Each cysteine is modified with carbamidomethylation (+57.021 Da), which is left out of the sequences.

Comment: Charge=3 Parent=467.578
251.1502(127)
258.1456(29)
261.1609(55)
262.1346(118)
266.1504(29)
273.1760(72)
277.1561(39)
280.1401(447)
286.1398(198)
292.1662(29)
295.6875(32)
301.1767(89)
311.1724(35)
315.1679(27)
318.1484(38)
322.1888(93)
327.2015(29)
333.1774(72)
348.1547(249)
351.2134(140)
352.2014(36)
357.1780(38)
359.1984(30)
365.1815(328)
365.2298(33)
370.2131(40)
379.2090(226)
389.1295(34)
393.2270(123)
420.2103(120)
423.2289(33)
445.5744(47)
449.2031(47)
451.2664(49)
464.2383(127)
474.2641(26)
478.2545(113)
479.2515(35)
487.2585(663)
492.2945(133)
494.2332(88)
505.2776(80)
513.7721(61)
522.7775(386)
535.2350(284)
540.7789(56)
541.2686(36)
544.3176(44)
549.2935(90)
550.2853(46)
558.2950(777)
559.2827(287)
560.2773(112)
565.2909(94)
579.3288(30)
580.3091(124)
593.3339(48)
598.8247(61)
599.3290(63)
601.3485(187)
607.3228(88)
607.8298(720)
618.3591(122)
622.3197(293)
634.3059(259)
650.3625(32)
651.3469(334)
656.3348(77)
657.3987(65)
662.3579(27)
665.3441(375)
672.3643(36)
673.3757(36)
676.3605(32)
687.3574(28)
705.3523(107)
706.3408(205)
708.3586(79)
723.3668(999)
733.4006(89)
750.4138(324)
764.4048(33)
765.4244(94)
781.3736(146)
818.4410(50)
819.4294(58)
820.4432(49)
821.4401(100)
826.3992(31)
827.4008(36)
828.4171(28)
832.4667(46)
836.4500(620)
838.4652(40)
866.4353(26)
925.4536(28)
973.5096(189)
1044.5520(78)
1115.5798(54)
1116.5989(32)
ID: ADVAAHITGTVW(diox)K
Confidence: fairly high
Close rivals: none in contention
Chemical formula: C62H97N17O20
Monoisotopic mass: 1399.7096 Da
Matched intensity: 60%
Source protein: Acetyl-CoA carboxylase biotin carboxyl carrier protein subunit (BHS09_27985, Q1A7N3)
Protein positions: 2-14
Taxon: Myxococcus xanthus
Order not shown by the fragments: G9-V11, W12-K13
Marked peaks: internal-HI 251.1502 | a3+ 258.1456 | internal-AAH 280.1401 | b3+ 286.1398 | internal-AHI 322.1888 | y2-NH3+ 348.1547 | b4+ 357.1780 | y2+ 365.1815 | internal-VAAH 379.2090 | internal-AAHI 393.2270 | y8-H2O++ 478.2545 | y8++ 487.2585 | y9-H2O++ 513.7721 | y9++ 522.7775 | y10-H2O++ 549.2935 | y10++ 558.2950 | y11-H2O++ 598.8247 | y11-H2O++ iso1 599.3290 | y11++ 607.8298 | y5+ 622.3197 | y12-H2O++ 656.3348 | y12++ 665.3441 | y6-H2O+ 705.3523 | y6-NH3+ 706.3408 | y6+ 723.3668 | y7-H2O+ 818.4410 | y7-NH3+ 819.4294 | y7+ 836.4500 | y8+ 973.5096 | y9+ 1044.5520 | y10+ 1115.5798

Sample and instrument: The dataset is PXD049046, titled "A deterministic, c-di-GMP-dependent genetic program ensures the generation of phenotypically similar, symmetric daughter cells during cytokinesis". The sample under study is from Myxococcus xanthus. Sample details: material: cells; treatment: biotin 100 µM and cephalexin 35 µg/ml; time: 4 h; medium: 1% CTT liquid medium; extract: streptavidin enrichment of biotinylated proteins, on-bead tryptic digest. The digest was prepared with trypsin. MS/MS on Orbitrap Exploris 480, fragmentation by HCD.